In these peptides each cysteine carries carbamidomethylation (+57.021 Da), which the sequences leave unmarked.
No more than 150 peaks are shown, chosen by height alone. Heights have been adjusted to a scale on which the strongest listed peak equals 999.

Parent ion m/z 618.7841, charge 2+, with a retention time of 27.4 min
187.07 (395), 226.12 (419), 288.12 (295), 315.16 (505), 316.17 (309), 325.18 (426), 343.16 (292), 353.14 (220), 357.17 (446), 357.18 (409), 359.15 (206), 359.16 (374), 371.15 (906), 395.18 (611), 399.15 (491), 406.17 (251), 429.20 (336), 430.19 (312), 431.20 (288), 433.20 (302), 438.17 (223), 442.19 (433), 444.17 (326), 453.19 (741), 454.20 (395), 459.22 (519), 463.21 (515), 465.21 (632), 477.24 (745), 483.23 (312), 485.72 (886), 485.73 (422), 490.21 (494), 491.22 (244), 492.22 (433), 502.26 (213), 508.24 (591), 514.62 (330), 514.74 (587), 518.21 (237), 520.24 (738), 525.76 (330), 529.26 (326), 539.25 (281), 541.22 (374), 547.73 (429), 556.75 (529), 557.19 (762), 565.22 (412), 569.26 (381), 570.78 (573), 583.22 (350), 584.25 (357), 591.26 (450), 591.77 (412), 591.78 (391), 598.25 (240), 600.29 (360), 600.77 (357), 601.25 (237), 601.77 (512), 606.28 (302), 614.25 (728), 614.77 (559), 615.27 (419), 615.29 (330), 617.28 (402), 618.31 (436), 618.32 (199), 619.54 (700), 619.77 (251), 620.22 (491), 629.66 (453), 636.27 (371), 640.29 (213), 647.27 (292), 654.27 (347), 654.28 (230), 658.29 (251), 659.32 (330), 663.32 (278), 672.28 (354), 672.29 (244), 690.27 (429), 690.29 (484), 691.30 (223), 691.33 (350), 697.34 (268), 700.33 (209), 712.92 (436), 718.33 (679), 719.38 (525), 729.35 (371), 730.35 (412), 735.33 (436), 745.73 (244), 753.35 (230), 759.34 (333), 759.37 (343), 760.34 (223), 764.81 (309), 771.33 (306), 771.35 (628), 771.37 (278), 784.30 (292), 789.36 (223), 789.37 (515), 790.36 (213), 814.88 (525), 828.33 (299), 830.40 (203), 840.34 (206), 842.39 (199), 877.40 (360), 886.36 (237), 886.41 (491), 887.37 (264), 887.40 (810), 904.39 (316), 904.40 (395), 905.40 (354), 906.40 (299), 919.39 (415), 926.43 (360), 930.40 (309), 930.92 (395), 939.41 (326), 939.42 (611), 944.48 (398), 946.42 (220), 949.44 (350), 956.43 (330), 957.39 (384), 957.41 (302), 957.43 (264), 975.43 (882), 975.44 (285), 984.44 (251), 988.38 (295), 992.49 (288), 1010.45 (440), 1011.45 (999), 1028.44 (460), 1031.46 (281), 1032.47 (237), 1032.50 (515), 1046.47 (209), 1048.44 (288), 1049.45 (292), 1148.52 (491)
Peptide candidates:
1. GETTTEAVDAATA [confident, 99%]
PTMs: none | Chemical formula: C49H81N13O24 | Error: +1.5 ppm | Bonds covered: 8 of 12
Fragment ions:
187.07 → b2
288.12 → b3
315.16 → y4-H2O
371.15 → b4-H2O
430.19 → y5-H2O
490.21 → b5
491.22 → b5 isotope
529.26 → y6-H2O
600.29 → y7-H2O
601.25 → b6-H2O
672.28 → b7-H2O
690.29 → b7
729.35 → y8-H2O
771.35 → b8-H2O
789.37 → b8
830.40 → y9-H2O
904.39 → b9
949.44 → y10
957.41 → b10-H2O
975.43 → b10
1028.44 → b11-H2O
1032.50 → y11-H2O
1046.47 → b11

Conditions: The sample under study is from Candidatus Lokiarchaeum ossiferum. Sample details: material: formaldehyde-crosslinked cell lysate; treatment: anti-Lokiactin antibody pull-down; extract: immunoprecipitation, on-bead digest. The protein sample was treated with trypsin for digestion. Instrument | timsTOF HT.